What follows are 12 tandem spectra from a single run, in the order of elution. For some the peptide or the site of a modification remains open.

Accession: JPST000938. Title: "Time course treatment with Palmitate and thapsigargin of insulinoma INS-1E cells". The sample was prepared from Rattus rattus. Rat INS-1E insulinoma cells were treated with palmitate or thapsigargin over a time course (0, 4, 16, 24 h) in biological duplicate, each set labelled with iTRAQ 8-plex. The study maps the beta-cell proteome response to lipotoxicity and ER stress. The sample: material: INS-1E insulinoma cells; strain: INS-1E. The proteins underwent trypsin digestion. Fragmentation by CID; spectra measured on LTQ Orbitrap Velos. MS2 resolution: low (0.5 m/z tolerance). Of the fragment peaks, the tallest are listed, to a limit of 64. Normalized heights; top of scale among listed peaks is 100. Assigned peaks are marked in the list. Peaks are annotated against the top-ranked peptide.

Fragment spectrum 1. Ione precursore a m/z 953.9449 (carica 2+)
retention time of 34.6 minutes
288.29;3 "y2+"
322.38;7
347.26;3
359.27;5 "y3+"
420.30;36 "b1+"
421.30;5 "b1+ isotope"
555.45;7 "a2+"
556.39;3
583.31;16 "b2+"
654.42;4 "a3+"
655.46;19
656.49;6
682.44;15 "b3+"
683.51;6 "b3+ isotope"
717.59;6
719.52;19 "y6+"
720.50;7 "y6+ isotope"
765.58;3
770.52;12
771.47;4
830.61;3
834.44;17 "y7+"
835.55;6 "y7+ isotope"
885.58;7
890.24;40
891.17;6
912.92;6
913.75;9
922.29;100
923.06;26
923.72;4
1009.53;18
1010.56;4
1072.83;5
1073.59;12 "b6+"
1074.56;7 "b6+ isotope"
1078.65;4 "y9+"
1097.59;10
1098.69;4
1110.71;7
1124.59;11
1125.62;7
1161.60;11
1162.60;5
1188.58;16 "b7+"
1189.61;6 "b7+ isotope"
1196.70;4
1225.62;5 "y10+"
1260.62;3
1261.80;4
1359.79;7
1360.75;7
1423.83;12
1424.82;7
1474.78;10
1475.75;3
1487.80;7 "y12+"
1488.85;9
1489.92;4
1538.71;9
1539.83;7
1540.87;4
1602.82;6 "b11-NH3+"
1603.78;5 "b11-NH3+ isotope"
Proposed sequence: (itraq8)-DYVM(ox)EDDVNM(ox)AIR (confidence 0.99)
Precursor mass error: -0.1 ppm
Explained intensity: 32%

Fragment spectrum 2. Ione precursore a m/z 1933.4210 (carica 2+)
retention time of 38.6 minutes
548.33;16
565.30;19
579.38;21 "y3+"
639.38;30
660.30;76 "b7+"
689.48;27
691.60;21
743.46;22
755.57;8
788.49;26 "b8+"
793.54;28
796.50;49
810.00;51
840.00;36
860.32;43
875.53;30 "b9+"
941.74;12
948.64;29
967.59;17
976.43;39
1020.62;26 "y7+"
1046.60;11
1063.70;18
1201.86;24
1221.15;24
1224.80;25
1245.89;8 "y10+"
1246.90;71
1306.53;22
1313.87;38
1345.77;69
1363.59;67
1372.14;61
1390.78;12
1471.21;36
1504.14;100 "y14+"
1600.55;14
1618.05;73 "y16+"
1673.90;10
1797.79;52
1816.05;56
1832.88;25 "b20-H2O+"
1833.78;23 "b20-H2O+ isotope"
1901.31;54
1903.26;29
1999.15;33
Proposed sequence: (ac)-AESSAATQSPSVSSSSSGAEPSTLGGGGGSPGAC(cam)PALGAK(itraq8) (confidence 0.60)

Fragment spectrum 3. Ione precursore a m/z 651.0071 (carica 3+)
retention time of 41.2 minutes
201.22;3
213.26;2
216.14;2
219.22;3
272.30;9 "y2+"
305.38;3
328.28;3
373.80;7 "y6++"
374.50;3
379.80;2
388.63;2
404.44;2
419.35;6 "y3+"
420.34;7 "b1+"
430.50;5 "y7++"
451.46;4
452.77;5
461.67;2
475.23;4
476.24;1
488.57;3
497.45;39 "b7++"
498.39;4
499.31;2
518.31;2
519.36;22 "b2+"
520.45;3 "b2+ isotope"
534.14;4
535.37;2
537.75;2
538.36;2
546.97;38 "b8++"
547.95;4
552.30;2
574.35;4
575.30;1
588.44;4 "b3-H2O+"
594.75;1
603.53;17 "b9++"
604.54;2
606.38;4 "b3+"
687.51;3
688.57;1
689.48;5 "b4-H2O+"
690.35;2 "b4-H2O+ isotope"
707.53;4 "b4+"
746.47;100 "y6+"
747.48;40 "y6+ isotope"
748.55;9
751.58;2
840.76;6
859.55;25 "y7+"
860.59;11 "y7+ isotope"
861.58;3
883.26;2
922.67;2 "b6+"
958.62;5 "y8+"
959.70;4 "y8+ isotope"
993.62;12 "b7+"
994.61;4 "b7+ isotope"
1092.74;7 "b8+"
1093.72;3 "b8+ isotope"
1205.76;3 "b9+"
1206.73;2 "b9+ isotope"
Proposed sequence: (itraq8)-DVSTSQAVLPDDFPR (confidence 0.99)
Precursor mass error: -0.3 ppm
Explained intensity: 79%

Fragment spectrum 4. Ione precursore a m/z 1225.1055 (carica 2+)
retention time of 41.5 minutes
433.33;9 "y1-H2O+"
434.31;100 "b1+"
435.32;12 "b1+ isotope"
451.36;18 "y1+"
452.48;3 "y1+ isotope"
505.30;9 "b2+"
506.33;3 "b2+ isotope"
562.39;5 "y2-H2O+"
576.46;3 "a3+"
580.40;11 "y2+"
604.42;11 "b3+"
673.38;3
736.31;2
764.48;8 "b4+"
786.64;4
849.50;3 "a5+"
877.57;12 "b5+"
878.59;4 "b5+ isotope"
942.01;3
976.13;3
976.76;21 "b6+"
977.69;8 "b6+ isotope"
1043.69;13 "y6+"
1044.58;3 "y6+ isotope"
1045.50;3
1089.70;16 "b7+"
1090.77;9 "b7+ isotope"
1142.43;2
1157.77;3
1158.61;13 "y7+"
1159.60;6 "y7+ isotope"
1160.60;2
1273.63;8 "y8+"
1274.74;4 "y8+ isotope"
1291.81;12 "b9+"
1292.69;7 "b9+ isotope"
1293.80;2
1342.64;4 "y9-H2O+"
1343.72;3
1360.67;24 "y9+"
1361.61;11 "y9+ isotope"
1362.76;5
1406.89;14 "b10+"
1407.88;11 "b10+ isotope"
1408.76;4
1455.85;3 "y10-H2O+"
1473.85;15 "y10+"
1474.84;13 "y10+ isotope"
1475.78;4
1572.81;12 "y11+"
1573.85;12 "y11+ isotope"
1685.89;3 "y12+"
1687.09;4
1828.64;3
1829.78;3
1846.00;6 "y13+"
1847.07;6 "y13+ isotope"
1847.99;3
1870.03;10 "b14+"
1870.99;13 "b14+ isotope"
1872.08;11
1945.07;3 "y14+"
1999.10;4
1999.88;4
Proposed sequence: (itraq8)-EAVC(cam)IVLSDDTC(cam)SDEK(itraq8) (confidence 0.99)
Precursor mass error: -0.4 ppm
Explained intensity: 87%

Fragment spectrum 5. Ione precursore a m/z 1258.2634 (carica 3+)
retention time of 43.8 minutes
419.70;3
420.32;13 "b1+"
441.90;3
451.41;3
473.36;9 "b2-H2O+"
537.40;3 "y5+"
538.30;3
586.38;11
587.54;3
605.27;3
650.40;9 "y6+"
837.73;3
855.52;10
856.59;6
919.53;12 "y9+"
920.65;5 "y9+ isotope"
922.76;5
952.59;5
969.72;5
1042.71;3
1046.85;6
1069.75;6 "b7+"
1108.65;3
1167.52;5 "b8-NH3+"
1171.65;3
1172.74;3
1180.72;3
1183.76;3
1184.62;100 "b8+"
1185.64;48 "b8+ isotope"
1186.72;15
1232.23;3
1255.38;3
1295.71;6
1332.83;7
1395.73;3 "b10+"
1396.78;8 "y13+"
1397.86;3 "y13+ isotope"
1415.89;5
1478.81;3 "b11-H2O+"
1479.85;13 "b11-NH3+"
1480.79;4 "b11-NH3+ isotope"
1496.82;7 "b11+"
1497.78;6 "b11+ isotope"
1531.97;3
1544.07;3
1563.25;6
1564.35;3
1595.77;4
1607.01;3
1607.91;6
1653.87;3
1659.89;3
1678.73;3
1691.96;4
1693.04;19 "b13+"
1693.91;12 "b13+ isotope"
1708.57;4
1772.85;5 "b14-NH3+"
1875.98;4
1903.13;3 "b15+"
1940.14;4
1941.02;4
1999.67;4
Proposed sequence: (itraq8)-DANSTEFDPNTPVPLVIDM(ox)PEHNPGDLGGTM(ox)R (confidence 0.90)
Precursor mass error: +0.5 ppm
Explained intensity: 61%

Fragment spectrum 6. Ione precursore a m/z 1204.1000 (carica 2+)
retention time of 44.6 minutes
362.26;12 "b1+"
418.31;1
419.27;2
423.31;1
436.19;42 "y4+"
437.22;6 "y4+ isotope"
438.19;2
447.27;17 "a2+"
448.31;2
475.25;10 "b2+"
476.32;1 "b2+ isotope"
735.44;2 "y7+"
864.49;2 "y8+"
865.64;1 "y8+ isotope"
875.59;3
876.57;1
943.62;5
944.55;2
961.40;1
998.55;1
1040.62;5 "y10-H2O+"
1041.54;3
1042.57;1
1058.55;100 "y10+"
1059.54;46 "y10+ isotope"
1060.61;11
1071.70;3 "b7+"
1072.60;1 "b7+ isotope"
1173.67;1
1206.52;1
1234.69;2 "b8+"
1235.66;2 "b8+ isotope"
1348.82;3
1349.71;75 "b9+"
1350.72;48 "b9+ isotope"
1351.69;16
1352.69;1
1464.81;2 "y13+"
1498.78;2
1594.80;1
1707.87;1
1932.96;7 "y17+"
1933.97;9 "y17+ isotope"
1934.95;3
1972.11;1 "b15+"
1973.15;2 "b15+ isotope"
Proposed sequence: (itraq8)-GIPELEQYDPPELADSSSR (confidence 0.99)
Precursor mass error: -0.1 ppm
Explained intensity: 86%

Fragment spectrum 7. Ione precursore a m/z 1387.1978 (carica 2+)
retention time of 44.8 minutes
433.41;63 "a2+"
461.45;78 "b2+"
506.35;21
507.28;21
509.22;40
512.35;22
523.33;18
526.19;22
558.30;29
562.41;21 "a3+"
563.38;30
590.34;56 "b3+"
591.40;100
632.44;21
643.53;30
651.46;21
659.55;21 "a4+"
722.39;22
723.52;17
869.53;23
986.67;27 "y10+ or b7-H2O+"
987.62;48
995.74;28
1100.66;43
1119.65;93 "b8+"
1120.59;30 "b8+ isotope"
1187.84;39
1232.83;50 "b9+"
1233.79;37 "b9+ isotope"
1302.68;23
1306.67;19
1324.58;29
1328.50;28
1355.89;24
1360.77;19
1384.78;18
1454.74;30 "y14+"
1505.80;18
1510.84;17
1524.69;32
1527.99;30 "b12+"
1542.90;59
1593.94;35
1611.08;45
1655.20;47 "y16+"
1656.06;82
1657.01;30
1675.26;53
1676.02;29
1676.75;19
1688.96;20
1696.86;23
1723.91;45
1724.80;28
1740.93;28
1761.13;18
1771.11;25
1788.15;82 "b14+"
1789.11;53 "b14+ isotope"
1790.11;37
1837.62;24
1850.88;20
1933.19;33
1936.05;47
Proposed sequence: (itraq8)-GVEPSTEDLSAHM(ox)LPLDSQGASLV (confidence 0.90)
Precursor mass error: +0.6 ppm
Explained intensity: 32%

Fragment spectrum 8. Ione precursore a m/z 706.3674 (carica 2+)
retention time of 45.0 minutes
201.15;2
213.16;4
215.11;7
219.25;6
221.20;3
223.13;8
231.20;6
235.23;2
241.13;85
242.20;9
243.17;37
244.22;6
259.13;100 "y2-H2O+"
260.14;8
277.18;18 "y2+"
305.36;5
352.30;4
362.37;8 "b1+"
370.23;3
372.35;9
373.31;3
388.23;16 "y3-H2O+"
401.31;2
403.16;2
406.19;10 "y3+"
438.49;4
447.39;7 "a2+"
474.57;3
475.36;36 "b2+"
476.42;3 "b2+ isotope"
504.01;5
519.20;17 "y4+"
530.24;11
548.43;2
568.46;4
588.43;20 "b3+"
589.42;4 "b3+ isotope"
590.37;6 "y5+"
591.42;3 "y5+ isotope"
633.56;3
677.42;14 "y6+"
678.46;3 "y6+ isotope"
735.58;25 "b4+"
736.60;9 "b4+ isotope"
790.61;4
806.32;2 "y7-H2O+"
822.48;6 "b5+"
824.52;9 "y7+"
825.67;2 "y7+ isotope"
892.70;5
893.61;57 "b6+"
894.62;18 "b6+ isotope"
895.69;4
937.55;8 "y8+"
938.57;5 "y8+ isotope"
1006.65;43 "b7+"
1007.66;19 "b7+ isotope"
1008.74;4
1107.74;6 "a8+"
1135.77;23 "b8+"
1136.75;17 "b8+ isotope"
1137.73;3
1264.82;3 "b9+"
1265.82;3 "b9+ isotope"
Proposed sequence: (itraq8)-GILM(ox)SALEEE (confidence 0.99)
Precursor mass error: -1.2 ppm
Explained intensity: 66%

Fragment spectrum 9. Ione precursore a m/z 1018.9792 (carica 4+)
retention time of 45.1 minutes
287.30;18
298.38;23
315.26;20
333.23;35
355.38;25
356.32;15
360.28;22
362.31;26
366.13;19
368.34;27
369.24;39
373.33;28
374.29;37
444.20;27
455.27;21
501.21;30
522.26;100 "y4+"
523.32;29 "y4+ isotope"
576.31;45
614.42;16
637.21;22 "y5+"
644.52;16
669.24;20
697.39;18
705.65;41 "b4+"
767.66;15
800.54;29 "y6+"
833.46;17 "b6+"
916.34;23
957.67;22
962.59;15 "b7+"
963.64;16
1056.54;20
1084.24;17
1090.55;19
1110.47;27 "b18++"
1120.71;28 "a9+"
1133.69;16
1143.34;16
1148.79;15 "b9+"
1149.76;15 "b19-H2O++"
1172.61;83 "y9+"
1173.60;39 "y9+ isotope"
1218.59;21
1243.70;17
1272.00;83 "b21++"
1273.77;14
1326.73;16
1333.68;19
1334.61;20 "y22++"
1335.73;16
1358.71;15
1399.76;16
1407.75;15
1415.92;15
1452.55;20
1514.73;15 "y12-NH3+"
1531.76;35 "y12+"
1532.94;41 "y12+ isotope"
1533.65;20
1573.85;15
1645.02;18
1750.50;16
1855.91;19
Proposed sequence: (itraq8)-SAELGAEGEEQESVVQRDPPEPDFPFQYDPSYR (confidence 0.90)
Precursor mass error: -1.0 ppm
Explained intensity: 40%

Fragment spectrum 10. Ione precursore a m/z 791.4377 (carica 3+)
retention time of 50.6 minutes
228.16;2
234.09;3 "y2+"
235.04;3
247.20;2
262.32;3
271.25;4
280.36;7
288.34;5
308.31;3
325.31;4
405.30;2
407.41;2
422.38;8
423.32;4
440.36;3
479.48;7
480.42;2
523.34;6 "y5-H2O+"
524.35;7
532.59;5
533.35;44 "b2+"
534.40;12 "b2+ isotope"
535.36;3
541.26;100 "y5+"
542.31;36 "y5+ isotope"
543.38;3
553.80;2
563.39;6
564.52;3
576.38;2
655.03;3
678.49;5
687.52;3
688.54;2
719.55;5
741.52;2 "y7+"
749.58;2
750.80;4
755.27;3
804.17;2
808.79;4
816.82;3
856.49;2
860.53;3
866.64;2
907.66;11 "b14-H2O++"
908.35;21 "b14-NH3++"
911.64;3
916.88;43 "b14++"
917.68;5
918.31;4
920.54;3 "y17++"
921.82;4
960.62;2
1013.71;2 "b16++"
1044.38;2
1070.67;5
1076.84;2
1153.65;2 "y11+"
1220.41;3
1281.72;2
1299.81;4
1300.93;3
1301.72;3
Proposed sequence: (itraq8)-LDPHPELLPDLSSLPPINT (confidence 0.90)
Precursor mass error: -1.2 ppm
Explained intensity: 61%

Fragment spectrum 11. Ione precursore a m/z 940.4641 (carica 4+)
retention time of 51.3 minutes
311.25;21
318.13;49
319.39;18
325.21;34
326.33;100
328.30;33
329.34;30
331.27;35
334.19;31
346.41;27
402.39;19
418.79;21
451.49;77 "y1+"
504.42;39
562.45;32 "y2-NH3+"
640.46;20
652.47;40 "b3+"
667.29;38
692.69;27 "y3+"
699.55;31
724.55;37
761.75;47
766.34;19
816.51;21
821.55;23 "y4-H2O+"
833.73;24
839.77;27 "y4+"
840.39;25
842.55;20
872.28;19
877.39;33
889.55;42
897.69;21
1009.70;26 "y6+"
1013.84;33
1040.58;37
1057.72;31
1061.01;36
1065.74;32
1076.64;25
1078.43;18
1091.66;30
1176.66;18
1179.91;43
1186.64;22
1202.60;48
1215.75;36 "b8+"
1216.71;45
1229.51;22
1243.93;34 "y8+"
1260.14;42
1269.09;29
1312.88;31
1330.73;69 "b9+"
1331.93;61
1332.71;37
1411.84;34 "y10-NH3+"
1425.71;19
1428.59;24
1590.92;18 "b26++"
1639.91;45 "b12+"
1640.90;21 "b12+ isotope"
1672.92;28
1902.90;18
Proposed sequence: (itraq8)-LFSASEFEDPIVGEDTEC(cam)ANSM(ox)GLFLQK(itraq8) (confidence 0.90)
Precursor mass error: -1.2 ppm
Explained intensity: 24%

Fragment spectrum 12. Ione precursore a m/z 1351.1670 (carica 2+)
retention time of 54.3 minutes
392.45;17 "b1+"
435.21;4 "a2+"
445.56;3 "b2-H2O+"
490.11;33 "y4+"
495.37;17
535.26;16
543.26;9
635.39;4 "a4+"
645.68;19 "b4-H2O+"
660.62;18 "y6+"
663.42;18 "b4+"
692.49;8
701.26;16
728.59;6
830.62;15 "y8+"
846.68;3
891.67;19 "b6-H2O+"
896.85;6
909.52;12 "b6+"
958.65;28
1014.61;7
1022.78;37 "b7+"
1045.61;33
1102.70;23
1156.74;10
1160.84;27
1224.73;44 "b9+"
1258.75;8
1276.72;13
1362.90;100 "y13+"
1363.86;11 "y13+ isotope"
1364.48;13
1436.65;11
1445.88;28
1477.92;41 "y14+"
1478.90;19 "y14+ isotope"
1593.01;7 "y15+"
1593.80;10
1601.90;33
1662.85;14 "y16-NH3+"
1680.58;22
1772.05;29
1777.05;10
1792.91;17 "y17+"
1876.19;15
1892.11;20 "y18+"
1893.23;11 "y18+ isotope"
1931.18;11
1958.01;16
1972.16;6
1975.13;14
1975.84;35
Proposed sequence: (itraq8)-SAAEM(ox)VLSDDNFASIVAAVEEGR (confidence 0.99)
Precursor mass error: -0.9 ppm
Explained intensity: 50%